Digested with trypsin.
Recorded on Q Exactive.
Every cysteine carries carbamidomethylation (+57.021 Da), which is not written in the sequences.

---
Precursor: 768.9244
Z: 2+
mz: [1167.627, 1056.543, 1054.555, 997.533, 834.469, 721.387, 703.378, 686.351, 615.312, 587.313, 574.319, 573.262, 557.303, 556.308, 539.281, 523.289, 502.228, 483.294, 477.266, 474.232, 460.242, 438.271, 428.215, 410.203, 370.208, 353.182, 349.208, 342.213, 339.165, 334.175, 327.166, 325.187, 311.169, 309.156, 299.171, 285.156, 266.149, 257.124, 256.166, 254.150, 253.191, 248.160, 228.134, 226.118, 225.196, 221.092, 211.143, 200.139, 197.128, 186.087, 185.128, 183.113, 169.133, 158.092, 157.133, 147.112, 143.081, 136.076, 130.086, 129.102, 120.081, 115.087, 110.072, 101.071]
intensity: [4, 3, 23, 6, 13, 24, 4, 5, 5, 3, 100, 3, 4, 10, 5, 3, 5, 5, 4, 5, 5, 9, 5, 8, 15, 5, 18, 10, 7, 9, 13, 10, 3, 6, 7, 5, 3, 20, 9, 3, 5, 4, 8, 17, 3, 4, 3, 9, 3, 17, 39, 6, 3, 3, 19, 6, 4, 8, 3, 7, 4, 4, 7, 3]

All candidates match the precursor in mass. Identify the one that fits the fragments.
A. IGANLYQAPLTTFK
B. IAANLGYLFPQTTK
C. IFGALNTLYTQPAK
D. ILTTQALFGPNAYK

B - IAANLGYLFPQTTK.

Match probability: 0.99
Matched peaks: y5 = 574.319 | b2 = 185.128 | y6 = 721.387 | y9 = 1054.555 | int(AAN) = 257.124 | a2 = 157.133 | y3 = 349.208 | int(AN) = 186.087 | int(PQ) = 226.118 | b4 = 370.208 | int(PQT) = 327.166 | y7 = 834.469 | y5-H2O = 556.308 | a4 = 342.213 | int(LGY) = 334.175 | int(NL-CO) = 200.139 | b3 = 256.166 | int(NL) = 228.134 | Imm-Y = 136.076 | y1-H2O = 129.102 | int(ANL) = 299.171 | y8 = 997.533 | y1 = 147.112 | int(PQT-H2O) = 309.156 | b7-NH3 = 686.351 | int(PQTT) = 428.215 | int(NLG) = 285.156 | b5 = 483.294 | y4-NH3 = 460.242 | b4-NH3 = 353.182 | int(FPQT) = 474.232 | y2 = 248.160 | b7 = 703.378 | int(AA-CO) = 115.087 | int(GY) = 221.092 | y4 = 477.266 | int(AA) = 143.081 | Imm-F = 120.081 | b6-NH3 = 523.289 | int(AN-CO) = 158.092 | Imm-Q = 101.071 | y1-NH3 = 130.086